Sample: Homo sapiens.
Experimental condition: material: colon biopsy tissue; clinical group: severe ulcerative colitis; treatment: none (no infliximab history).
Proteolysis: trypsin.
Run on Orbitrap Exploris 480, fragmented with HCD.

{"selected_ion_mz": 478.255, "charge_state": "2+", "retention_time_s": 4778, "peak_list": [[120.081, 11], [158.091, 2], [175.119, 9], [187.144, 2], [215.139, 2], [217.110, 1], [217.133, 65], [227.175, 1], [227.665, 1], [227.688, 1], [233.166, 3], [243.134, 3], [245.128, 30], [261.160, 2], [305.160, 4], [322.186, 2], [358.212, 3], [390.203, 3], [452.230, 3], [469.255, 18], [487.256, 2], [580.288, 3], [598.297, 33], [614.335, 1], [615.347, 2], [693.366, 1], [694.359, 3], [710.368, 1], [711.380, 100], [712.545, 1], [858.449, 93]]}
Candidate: PFLEFFR
Assignment confidence: 99%
PTMs: none
Chemical formula: C49H66N10O10
Explained intensity: 97%
Protein's organism: Homo sapiens
Precursor neutral mass: 954.495 Da
Termini: one end was not made by the enzyme
Stretches of unproven order: none
Ions assigned: 175.119 is y1 +R, 322.186 is y2 +F, 469.255 is y3 +F, 598.297 is y4 +E, 711.380 is y5 +L, 858.449 is y6 +F, 245.128 is b2 +PF, 358.212 is b3 +L, 487.256 is b4 +E, 158.091 is y1-NH3, 305.160 is y2-NH3, 452.230 is y3-NH3, 580.288 is y4-H2O, 693.366 is y5-H2O, 694.359 is y5-NH3, 217.133 is a2, 215.139 is int. LE-CO, 233.166 is int. FL-CO, 243.134 is int. LE, 261.160 is int. FL, 390.203 is int. FLE, 120.081 is imm F